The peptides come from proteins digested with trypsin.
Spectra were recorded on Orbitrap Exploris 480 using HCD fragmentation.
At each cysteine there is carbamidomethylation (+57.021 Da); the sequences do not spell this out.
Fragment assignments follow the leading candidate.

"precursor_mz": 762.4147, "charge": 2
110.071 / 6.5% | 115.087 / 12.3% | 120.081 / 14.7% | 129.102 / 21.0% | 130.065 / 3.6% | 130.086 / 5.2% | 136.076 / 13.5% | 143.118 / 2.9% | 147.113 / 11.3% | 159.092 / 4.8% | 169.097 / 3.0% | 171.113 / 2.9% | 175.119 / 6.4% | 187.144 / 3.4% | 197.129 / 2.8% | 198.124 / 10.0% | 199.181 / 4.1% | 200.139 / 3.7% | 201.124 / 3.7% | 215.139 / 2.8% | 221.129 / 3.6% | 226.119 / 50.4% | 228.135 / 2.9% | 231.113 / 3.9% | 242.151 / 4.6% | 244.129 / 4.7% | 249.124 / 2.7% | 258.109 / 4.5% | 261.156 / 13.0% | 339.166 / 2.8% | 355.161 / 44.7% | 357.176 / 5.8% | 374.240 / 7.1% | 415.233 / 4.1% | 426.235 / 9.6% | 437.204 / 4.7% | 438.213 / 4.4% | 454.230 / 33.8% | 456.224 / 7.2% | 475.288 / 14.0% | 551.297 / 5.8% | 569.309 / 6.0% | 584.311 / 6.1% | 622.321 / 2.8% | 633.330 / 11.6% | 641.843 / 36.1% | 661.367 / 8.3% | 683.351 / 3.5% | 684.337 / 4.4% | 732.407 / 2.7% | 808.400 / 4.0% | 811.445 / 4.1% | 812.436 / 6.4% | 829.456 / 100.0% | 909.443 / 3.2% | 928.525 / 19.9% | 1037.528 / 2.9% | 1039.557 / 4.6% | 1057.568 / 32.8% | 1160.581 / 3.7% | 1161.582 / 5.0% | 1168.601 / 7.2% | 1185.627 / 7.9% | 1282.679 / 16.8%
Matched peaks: y1 +K = 147.113; y2 +N = 261.156; y3 +L = 374.240; y4 +T = 475.288; y5 +W = 661.367; y6 +A = 732.407; y7 +P = 829.456; y7(2+) = 415.233; y8 +V = 928.525; y9 +E = 1057.568; y10 +Q = 1185.627; y11 +P = 1282.679; y11(2+) = 641.843; b3 +AGI = 242.151; y1-H2O = 129.102; y1-NH3 = 130.086; y2-NH3 = 244.129; y7-H2O = 811.445; y7-NH3 = 812.436; y9-H2O = 1039.557; y10-NH3 = 1168.601; y10-H2O(2+) = 584.311; y11-NH3(2+) = 633.330; internal GI-CO = 143.118; internal PA = 169.097; internal GI = 171.113; internal TL-CO = 187.144; internal VP = 197.129; internal PQ-CO = 198.124; internal LN-CO = 200.139; internal TL = 215.139; internal PQ = 226.119; internal LN = 228.135; internal QE = 258.109; internal QEV-H2O = 339.166; internal PQE = 355.161; internal QEV = 357.176; internal PQEV = 454.230; internal PAWT = 456.224; internal PAWTL = 569.309; internal PQEVPA = 622.321; internal PAWTLN = 683.351; immonium W = 159.092
Match: AGIPQEVPAWTLNK (almost certain, 99%)
Modified residues: none | Theoretical neutral mass: 1522.8144 Da | Bond coverage: 11 of 13 | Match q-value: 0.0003 | Precursor neutral mass: 1522.815 Da | Residues the ladder does not order: A1-I3